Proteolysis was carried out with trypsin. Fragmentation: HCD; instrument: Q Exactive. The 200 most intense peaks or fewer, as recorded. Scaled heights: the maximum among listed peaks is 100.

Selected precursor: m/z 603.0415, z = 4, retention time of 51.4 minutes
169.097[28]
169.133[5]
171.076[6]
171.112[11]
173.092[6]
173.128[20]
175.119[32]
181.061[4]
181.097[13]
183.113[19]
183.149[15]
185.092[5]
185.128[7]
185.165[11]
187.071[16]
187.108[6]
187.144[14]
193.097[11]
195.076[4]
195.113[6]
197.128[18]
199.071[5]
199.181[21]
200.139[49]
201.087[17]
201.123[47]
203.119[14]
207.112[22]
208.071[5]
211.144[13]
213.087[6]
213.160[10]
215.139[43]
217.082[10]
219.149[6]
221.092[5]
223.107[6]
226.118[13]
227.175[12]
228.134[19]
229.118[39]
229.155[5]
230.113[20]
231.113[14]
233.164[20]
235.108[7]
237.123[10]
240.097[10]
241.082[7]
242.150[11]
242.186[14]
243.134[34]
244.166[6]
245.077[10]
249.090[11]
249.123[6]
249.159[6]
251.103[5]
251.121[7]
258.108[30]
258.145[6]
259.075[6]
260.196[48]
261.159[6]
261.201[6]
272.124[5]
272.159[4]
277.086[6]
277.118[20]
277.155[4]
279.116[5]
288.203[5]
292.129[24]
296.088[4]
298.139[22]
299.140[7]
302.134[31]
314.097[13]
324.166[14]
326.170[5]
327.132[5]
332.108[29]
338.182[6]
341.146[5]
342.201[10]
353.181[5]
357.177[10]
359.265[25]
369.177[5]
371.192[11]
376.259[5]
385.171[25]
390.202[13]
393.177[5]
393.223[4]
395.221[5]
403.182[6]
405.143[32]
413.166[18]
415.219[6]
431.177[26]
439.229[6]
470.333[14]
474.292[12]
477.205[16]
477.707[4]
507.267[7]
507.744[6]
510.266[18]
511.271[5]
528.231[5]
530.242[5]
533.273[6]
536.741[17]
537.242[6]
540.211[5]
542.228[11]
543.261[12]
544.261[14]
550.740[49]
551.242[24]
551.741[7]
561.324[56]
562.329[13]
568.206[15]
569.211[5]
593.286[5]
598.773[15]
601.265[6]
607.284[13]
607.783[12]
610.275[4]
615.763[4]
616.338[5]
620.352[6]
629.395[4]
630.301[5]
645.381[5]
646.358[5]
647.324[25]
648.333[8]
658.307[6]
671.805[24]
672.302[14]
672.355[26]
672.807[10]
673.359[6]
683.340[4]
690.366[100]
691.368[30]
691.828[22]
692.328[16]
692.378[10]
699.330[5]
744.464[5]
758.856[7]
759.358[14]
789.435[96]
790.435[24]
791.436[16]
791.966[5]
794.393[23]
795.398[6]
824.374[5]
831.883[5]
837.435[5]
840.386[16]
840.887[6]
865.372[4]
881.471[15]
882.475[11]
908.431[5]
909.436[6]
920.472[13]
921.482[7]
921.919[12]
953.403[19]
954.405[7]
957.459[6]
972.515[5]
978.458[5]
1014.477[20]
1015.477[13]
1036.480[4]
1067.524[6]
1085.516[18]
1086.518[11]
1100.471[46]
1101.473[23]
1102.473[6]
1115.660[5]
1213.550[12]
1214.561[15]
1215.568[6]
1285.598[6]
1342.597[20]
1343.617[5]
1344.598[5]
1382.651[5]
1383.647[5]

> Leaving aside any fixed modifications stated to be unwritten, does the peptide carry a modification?
Yes, record oxidation on M1.

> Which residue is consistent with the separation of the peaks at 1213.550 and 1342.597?
Gap 129.047: glutamate (E), residue mass 129.043.

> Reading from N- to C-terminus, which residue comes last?
K, lysine.

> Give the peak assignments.
y2 +LK 260.196, y3 +V 359.265, y4 +D 474.292, y5 +S 561.324, y6 +E 690.366, y7 +V 789.435, y7(2+) 395.221, y8 +M 920.472, b2 +M[Oxidation]E 277.086, b3 +Q 405.143, b4 +Y 568.206, b7 +KQE 953.403, b7(2+) 477.205, b8 +F 1100.471, b8(2+) 550.740, b9 +I 1213.550, b9(2+) 607.284, b10 +E 1342.597, b10(2+) 671.805, y2-H2O 242.186, y5-H2O(2+) 272.159, y6-H2O 672.355, b2-CH4SO 213.087, b2-H2O 259.075, b3-CH4SO 341.146, b8-NH3(2+) 542.228, a2 249.090, a4 540.211, SDV internal 302.134, ESD-H2O internal 314.097, ESD internal 332.108, EFI internal 390.202, SDVL internal 415.219, VESD internal 431.177, KQEF internal 533.273, y2+i 261.201, b7(2+)+i 477.707, b8(2+)+i 551.242, b8(2+)+2i 551.741, y5+i 562.329, b4+i 569.211, b9(2+)+i 607.783, b10(2+)+i 672.302, b10(2+)+2i 672.807, y6-H2O+i 673.359, y6+i 691.368, y6+2i 692.378, y7+i 790.435, y7+2i 791.436, y8+i 921.482, b7+i 954.405, b8+i 1101.473, b8+2i 1102.473, b9+i 1214.561, b9+2i 1215.568

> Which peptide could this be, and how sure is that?
1) M[Oxidation]EQYKQEFIEFMVESDVLK (almost certain, 99%)

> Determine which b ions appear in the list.
b2, b3, b4, b7, b8, b9 and b10.

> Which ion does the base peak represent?
m/z 690.366 is due to y6, that is, the last 6 residues (ESDVLK), charge 1+.